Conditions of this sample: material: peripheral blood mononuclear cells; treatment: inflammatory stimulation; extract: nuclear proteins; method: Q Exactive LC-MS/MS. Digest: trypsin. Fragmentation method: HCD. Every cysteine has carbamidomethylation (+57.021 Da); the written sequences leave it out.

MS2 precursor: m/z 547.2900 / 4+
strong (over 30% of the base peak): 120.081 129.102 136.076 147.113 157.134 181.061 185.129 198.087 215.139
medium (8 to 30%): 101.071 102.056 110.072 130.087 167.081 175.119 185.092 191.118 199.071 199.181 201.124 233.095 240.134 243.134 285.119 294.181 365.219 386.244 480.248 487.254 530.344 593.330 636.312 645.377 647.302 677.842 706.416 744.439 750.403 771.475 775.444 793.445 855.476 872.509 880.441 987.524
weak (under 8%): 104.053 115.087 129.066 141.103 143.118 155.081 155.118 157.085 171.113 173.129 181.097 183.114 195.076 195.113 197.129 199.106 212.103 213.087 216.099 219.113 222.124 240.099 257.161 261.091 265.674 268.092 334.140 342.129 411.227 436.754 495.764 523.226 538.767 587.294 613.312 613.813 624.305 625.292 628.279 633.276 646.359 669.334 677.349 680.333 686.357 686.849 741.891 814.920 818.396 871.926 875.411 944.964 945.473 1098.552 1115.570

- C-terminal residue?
  It is lysine (K).

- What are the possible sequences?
  ALIEMEKQQQDQVDRNIK (confidence 90%)

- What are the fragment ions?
  147.113 y1 +K, 530.344 y4 +RNI, 265.674 y4++, 645.377 y5 +D, 744.439 y6 +V, 872.509 y7 +Q, 436.754 y7++, 987.524 y8 +D, 1115.570 y9 +Q, 686.357 y11++ +QQ, 750.403 y12++ +K, 814.920 y13++ +E, 880.441 y14++ +M, 587.294 y14+++, 944.964 y15++ +E, 185.129 b2 +AL, 129.102 y1-H2O, 130.087 y1-NH3, 257.161 y4-NH3++, 855.476 y7-NH3, 1098.552 y9-NH3, 613.312 y10-H2O++, 613.813 y10-NH3++, 677.349 y11-H2O++, 677.842 y11-NH3++, 741.891 y12-NH3++, 871.926 y14-NH3++, 669.334 b6-H2O, 157.134 a2, 101.071 imm Q, 102.056 imm E, 104.053 imm M, 945.473 y15++ isotope

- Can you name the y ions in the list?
  y1, y4, y5, y6, y7, y8, y9, y11, y12, y13, y14 and y15.

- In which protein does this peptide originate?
  Non-POU domain-containing octamer-binding protein (NONO, Q15233), residues 273 to 290.

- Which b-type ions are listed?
  b2.